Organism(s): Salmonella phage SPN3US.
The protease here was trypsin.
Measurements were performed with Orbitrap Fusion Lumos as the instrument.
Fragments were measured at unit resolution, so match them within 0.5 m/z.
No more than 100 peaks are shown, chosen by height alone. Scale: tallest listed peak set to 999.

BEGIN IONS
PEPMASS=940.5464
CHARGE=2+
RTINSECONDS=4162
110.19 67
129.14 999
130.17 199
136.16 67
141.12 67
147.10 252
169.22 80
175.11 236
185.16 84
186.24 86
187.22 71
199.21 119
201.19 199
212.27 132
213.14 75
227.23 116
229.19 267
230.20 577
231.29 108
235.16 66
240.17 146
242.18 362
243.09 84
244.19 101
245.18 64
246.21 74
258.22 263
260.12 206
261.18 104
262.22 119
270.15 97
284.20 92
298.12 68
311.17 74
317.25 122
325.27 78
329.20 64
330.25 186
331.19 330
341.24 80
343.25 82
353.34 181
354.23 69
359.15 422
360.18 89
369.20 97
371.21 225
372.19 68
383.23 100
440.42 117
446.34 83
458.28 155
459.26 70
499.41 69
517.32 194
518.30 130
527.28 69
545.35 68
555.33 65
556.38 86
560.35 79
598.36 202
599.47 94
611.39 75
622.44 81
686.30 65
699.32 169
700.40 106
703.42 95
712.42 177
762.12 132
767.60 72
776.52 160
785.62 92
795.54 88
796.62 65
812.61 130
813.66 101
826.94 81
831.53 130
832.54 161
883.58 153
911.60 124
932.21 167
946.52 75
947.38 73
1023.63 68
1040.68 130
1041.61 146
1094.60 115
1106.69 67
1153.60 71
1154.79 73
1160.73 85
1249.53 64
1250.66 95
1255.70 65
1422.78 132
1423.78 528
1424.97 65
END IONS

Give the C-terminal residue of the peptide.
That is arginine (R).

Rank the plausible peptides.
DLTKPATLEVITPVQVR [0.99]

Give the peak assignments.
175.11 (y1); 201.19 (a2); 229.19 (b2); 330.25 (b3); 458.28 (b4); 527.28 (a5); 555.33 (b5); 598.36 (y5); 599.47 (y5 13C); 699.32 (y6 or a7); 812.61 (y7); 911.60 (y8); 1023.63 (y9-17); 1040.68 (y9); 1422.78 (y13)

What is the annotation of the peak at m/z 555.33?
The m/z 555.33 peak is b5, meaning the first 5 residues (DLTKP), charge 1+.